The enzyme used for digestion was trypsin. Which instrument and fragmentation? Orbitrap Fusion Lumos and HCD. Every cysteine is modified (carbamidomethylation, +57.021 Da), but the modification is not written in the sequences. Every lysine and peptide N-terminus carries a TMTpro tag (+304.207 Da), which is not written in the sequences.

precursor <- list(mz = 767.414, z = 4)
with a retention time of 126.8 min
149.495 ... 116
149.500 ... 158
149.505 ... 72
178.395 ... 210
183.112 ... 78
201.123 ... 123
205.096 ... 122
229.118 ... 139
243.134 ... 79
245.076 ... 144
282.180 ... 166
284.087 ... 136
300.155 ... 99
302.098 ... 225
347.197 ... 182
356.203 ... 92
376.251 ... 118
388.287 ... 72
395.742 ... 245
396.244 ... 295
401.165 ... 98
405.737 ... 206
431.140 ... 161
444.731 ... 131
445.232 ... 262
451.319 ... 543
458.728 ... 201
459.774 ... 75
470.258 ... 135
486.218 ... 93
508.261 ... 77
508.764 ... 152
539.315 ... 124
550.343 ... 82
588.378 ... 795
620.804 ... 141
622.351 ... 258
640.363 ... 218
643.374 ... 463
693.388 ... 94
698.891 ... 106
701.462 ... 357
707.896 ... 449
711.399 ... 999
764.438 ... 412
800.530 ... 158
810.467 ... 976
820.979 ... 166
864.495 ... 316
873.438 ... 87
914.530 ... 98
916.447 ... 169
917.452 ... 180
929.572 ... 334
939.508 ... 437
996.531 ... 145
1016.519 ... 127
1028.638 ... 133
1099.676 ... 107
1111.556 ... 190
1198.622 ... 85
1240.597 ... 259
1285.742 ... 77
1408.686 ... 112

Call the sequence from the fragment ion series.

The 4+ precursor ion, m/z 767.414, has neutral mass 3065.627 Da.

The y-ion series, read from the C-terminus, with a start of 19.018 (water plus a proton):
y1 451.319: +432.301 = K(+304.21)
y2 588.378: +137.059 = H
y3 701.462: +113.084 = L/I
y4 800.530: +99.068 = V
y5 929.572: +129.042 = E
y6 1028.638: +99.066 = V
y7 1099.676: +71.038 = A
y ion 1285.742: +186.066 = a gap that fits W, or A + D, or E + G (order open)
MH+ - last y ion: 1780.89 = residues left unassigned

In the b series, reading runs from the N-terminus and begins at a proton (1.007):
b1 376.251: +375.244 = A with the terminal +304.21
b2 539.315: +163.064 = Y
b3 640.363: +101.048 = T
b4 711.399: +71.036 = A
b5 810.467: +99.068 = V
b6 939.508: +129.041 = E
b7 996.531: +57.023 = G
b8 1111.556: +115.025 = D
b9 1240.597: +129.041 = E

Across the two ladders, b 1240.597 to the complement of y 1285.742: 541.30 = residues left unassigned

These steps get as far as AYTAVEGDE{541.30}{186.066}AVEVLHK, leaving the gaps open. L = Leu or Ile.

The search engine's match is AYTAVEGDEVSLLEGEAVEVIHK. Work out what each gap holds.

541.30: VSLLE, 541.311 by calculation
186.066: GE, 186.064 by calculation
Total: 3065.642 Da calculated, 3065.627 Da from the precursor.

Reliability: 0.90
Assigned peaks: internal SL-H2O 183.112; internal SL 201.123; internal VE 229.118; internal LE 243.134; internal DE 245.076; internal EGD-H2O 284.087; internal AVE 300.155; internal EGD 302.098; b1 376.251; internal VEGD 401.165; internal EGDE 431.140; y1 451.319; b2 539.315; y7++ 550.343; y2 588.378; b3-H2O 622.351; b3 640.363; y9++ 643.374; b4-H2O 693.388; y10-H2O++ 698.891; y3 701.462; y10++ 707.896; b4 711.399; y11++ 764.438; y4 800.530; b5 810.467; y12++ 820.979; y13++ 864.495; y5 929.572; b6 939.508; b7 996.531; y6 1028.638; y7 1099.676; b8 1111.556; b9 1240.597; y9 1285.742; b11-H2O 1408.686